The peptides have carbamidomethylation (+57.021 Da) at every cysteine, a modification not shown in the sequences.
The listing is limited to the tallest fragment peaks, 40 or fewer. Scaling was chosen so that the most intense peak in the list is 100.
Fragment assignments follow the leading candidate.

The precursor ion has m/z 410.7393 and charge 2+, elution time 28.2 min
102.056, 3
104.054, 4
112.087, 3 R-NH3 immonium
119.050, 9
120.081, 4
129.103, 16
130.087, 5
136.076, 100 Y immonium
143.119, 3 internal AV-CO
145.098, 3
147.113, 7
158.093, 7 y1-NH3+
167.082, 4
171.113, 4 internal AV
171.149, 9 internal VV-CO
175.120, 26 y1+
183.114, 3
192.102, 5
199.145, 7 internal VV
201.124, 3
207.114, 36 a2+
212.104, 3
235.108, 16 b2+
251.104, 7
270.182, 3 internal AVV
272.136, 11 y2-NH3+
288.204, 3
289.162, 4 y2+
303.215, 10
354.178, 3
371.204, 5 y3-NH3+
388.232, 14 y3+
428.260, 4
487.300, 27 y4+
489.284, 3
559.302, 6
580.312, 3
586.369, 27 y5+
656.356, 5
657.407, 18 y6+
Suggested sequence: YAVVVNR
Est. probability: 99%
Other candidates: none found
Modifications: none | Molecular formula: C37H61N11O10 | Explained intensity: 74% | Bond coverage: 6 of 6 | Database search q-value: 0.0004 | Protein match: ATP-dependent zinc metalloprotease FtsH (ftsH, A0AA87TEG4)

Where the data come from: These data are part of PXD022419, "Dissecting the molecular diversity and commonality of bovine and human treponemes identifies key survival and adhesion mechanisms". The sample: organism: Treponema sp. T19; material: cell pellet. The digestion used trypsin. Run on Q Exactive.